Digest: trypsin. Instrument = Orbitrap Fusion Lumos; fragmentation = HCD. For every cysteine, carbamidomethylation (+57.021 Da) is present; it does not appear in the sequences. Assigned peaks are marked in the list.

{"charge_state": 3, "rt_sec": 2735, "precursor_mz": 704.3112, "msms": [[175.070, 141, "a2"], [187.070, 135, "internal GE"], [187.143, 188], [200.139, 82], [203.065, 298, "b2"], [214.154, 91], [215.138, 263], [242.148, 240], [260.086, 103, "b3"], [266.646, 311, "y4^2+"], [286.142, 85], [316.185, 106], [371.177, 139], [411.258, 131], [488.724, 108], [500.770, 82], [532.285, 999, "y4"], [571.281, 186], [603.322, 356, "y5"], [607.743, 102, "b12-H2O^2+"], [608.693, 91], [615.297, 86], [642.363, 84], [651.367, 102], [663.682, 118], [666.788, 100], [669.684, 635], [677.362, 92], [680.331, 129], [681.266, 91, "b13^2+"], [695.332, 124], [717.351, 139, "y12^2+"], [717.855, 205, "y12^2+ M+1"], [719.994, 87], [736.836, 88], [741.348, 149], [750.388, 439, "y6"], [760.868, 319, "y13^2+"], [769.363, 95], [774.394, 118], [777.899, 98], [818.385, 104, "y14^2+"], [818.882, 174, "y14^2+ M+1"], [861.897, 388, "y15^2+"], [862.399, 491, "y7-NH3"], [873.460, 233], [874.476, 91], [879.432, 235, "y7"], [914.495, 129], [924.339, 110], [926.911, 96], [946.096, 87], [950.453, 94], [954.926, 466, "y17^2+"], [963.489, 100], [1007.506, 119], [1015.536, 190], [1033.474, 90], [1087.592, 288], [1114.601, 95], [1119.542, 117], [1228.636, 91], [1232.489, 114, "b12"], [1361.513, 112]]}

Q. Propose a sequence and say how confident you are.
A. SDGESDSPEKEAEFAPYPR
P(correct): 99%
Next best: none

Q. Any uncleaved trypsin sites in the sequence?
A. After K10; 1 in total.

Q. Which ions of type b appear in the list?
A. b2, b3, b12 and b13.